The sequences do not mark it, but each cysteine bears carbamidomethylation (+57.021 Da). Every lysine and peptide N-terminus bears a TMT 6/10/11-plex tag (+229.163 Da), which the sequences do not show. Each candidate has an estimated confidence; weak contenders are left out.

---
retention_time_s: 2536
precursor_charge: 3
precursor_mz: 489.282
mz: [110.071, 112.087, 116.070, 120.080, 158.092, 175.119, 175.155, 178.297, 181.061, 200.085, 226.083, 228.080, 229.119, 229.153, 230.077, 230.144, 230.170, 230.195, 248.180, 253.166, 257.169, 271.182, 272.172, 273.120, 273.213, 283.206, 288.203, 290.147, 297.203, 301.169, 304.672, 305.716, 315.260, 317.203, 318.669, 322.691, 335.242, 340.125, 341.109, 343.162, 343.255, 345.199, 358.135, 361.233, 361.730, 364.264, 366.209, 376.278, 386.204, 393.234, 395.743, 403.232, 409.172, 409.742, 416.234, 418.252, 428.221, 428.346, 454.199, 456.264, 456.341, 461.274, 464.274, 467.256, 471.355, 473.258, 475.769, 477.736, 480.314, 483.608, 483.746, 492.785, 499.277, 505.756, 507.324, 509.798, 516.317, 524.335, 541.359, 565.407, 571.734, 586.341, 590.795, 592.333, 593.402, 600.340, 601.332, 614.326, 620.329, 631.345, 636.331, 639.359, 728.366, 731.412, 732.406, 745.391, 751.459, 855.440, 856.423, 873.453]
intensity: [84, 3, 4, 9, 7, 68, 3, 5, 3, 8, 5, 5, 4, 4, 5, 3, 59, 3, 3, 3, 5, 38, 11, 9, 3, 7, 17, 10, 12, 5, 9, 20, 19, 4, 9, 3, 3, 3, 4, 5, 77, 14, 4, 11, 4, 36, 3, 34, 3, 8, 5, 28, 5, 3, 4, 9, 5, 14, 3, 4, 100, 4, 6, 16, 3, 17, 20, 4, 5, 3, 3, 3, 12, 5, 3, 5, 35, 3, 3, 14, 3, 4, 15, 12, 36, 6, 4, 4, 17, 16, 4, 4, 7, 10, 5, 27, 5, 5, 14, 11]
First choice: LIHQNDIIDR
How sure: confident
Other contenders: none found
PTMs: only the fixed ones; Elemental formula: C61[13C]4H109N18[15N]O19; Calculated monoisotopic mass: 1464.8252 Da; Bond coverage: 9 of 9; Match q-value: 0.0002; Protein match: Cytosolic carboxypeptidase 1 (Agtpbp1, Q641K1); Location: 674-683; Order taken from the database: none
Peak annotations:
m/z 110.07: imm. H
m/z 112.09: imm. R-17
m/z 158.09: y1-17
m/z 175.12: y1
m/z 229.12: int DI
m/z 230.08: int ND
m/z 230.17: tag ion
m/z 273.12: y2-17
m/z 290.15: y2
m/z 297.20: b3^2+
m/z 315.26: a1
m/z 343.16: int NDI
m/z 343.26: b1
m/z 358.14: int QND
m/z 361.23: b4^2+
m/z 386.20: y3-17
m/z 403.23: y3
m/z 409.74: b5-17^2+
m/z 418.25: b5^2+
m/z 428.22: y7-18^2+
m/z 428.35: a2
m/z 456.34: b2
m/z 467.26: b6-17^2+
m/z 475.77: b6^2+
m/z 483.61: parent-17^3+
m/z 505.76: y8^2+
m/z 516.32: y4
m/z 565.41: a3
m/z 593.40: b3
m/z 631.35: y5
m/z 728.37: y6-17
m/z 745.39: y6
m/z 855.44: y7-18
m/z 856.42: y7-17
m/z 873.45: y7

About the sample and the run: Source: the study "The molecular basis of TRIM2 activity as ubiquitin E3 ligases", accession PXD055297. The study's record names Homo sapiens and Mus musculus. Digestion: trypsin. Acquired with HCD fragmentation.